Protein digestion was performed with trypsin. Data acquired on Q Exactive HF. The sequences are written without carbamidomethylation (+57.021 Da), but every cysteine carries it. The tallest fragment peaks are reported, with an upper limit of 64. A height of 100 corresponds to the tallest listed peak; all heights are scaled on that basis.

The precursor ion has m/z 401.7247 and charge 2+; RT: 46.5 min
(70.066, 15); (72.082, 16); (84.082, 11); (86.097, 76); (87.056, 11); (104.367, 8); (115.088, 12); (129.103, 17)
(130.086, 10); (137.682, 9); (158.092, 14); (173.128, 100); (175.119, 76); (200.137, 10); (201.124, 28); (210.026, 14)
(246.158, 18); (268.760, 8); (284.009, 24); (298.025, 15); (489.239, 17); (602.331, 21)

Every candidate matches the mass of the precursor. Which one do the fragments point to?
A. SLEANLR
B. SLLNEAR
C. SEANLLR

(B)

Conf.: 95%
Peak labels: 86.097 L/I immonium; 87.056 N immonium; 158.092 y1-NH3; 173.128 a2; 175.119 y1; 201.124 b2; 246.158 y2; 489.239 y4; 602.331 y5